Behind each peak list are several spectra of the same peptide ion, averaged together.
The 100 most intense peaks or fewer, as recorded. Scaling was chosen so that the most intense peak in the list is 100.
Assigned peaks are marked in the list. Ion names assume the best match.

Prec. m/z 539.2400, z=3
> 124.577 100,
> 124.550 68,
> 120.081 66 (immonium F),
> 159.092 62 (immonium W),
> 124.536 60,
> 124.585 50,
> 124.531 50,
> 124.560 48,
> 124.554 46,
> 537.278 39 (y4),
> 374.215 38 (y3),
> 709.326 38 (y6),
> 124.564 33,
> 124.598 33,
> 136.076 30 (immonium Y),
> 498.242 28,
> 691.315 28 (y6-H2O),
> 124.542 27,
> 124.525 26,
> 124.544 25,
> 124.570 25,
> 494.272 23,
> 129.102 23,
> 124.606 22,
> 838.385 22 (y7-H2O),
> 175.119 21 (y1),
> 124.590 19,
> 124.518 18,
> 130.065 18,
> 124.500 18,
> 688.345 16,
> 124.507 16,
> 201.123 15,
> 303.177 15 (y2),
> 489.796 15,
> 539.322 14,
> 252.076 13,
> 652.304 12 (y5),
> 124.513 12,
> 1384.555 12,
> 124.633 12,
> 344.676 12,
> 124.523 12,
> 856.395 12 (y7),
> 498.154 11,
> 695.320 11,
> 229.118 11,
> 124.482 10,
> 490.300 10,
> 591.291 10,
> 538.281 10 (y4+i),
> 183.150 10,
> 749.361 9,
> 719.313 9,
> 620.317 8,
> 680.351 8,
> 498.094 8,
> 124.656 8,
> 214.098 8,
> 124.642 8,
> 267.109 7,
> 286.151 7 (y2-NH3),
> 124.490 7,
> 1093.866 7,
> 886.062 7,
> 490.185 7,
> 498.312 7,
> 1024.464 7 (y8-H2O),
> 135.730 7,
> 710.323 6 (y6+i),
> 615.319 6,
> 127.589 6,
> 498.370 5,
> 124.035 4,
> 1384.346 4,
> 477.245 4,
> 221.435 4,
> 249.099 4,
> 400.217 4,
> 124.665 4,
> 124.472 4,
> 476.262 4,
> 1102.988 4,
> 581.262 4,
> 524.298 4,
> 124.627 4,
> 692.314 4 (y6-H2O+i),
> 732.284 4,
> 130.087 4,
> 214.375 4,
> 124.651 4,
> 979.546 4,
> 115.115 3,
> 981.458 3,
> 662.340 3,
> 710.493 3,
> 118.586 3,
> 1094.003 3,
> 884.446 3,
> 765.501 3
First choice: KVEH(ph)WFGDYAQR
Assignment confidence: secure
PTMs: phosphorylation on H4; Molecular formula: C71H99N20O22P; Explained intensity: 26%; Residues whose order the peaks leave open: K1-W5

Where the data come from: In terms of species, the sample is from Escherichia coli. The data were collected using HCD fragmentation.